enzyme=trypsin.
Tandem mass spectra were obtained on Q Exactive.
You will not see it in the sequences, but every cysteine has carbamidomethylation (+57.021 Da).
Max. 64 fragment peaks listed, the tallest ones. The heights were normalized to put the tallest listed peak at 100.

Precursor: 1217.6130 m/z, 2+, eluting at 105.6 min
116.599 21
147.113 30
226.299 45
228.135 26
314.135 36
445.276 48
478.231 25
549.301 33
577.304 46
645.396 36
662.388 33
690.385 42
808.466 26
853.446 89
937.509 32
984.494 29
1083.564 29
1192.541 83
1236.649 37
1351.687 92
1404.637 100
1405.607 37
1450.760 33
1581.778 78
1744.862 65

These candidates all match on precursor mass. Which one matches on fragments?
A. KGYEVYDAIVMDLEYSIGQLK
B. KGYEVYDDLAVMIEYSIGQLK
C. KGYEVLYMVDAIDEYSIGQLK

The answer is C.

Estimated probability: 99%
Marked peaks:
1351.687: y12
853.446: b7
1581.778: y14
1744.862: y15
445.276: y4
577.304: b5
690.385: b6
1236.649: y11
645.396: y6
1450.760: y13
662.388: a6
937.509: y8
147.113: y1
1083.564: b9
984.494: b8
808.466: y7
478.231: b4